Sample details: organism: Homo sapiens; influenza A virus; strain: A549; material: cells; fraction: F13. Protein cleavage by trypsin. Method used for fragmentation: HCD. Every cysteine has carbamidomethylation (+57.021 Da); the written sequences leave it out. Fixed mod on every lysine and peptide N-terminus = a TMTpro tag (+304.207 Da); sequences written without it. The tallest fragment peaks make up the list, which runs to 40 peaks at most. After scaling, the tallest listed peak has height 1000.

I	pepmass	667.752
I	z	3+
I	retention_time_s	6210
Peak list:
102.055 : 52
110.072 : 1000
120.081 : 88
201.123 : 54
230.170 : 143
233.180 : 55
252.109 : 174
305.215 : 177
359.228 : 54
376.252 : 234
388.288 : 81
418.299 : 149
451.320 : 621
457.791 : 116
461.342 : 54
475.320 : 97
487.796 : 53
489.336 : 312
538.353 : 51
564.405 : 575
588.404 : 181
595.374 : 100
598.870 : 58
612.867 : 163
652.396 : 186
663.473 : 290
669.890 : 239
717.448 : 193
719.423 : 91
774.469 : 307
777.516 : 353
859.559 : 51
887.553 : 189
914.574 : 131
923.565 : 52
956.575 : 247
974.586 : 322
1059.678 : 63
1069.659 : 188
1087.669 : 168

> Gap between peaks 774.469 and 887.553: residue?
The residue matching the gap of 113.084 is leucine or isoleucine (L/I), residue mass 113.084.

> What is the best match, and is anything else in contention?
1) LGIEGLSLHNVLK: 0.99

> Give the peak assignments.
110.07 (imm(H)) | 451.32 (y1) | 564.41 (y2) | 777.52 (y4) | 974.59 (b7) | 774.47 (b5) | 663.47 (y3) | 956.58 (b7-H2O) | 669.89 (b10^2) | 717.45 (b4) | 887.55 (b6) | 1069.66 (b8-H2O) | 588.40 (b3) | 305.22 (intact tag) | 252.11 (internal HN) | 1087.67 (b8) | 612.87 (b9^2) | 418.30 (b1) | 914.57 (y5) | 457.79 (y5^2) | 475.32 (b2) | 719.42 (b11^2) | 1059.68 (a8) | 201.12 (internal LS) | 102.06 (imm(E)) | 859.56 (a6)

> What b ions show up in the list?
b1, b2, b3, b4, b5, b6, b7, b8, b9, b10 and b11.

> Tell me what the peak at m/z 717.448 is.
The peak at m/z 717.448 is the ion b4, which here means the first 4 residues (LGIE), charge 1+.

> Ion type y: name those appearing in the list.
y1, y2, y3, y4 and y5.